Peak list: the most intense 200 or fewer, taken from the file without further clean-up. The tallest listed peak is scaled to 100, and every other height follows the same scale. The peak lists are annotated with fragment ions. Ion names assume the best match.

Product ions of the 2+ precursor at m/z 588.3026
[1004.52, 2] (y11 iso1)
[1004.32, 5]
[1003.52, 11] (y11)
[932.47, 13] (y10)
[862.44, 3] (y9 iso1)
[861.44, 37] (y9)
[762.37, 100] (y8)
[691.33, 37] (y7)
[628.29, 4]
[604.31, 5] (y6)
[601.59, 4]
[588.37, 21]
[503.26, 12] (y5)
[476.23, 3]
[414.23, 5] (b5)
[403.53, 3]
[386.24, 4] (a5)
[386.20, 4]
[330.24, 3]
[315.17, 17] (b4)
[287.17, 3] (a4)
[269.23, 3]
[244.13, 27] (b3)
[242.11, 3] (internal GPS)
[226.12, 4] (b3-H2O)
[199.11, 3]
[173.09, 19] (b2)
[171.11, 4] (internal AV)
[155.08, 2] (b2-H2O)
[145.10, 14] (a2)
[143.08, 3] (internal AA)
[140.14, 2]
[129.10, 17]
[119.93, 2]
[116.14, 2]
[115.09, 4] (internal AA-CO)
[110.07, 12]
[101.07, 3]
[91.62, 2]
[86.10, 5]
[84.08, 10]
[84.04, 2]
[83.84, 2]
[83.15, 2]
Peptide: TAAAVASTGPSSR
Match confidence: very strong
Elemental formula: C47H82N16O19 | Calculated monoisotopic mass: 1174.5942 Da | Precursor error: -3.0 ppm | Bond coverage: 7 of 12 | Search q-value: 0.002 | From protein: Microtubule-associated protein 4 (MAP4, P27816) | Location: 812-824 | Taxon: Homo sapiens | Precursor neutral mass: 1174.591 Da | Order not shown by the fragments: T1-A2, G9-R13

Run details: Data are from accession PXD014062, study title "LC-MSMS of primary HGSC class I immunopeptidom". Organism: Homo sapiens. Peptides analyzed as is, no protease digest. The experiment used Q Exactive HF as its mass spectrometer.